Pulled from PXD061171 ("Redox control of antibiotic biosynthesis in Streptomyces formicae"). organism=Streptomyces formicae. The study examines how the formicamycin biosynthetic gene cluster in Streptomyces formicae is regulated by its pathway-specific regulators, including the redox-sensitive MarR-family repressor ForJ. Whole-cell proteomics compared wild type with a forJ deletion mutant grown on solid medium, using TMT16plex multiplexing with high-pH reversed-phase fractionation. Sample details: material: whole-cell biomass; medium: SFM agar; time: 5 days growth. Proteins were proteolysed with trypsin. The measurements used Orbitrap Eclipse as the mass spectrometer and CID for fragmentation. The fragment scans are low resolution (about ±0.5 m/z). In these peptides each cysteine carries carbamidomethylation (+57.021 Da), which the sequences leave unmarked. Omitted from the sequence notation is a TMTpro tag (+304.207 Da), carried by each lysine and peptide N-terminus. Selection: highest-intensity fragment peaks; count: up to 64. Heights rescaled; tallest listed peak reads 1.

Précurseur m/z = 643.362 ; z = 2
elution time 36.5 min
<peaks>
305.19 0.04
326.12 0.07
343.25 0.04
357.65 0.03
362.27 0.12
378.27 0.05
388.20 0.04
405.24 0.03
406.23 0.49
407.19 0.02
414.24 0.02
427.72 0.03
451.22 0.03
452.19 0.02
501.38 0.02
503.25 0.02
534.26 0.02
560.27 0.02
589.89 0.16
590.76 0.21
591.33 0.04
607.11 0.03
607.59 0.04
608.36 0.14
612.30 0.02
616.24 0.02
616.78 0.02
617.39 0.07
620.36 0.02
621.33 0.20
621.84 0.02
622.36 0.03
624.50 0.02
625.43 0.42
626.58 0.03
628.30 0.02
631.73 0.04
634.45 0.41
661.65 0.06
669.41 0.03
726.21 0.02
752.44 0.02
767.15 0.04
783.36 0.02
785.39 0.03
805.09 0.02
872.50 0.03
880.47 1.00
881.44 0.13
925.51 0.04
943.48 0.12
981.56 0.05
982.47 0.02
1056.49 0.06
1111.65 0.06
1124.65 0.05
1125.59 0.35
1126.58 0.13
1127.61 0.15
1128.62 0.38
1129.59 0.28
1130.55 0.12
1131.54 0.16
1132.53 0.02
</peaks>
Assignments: 343.25 (y3), 378.27 (a1), 406.23 (b1), 407.19 (b1 M+1), 414.24 (y4), 503.25 (b2), 560.27 (b3), 617.39 (b4), 634.45 (p-H2O^2), 669.41 (y7), 785.39 (b6), 872.50 (b7), 880.47 (y10), 881.44 (y10 M+1), 925.51 (b8-H2O), 943.48 (b8), 1111.65 (b10)
Ranking:
* TPGGPASAPAR (prob. 99%)
Elemental formula: C49[13C]7H93N15[15N]2O17; Calculated monoisotopic mass: 1284.7111 Da; Explained intensity: 40%; Bonds covered: 8 of 10; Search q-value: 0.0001; Protein match: Uncharacterized protein (KY5_1008, A0A291Q3F3); Protein positions: 572-582; Taxon: Streptomyces formicae; Observed mass: 1284.709 Da; Order not fixed by the main ion series: P5-A6, P9-A10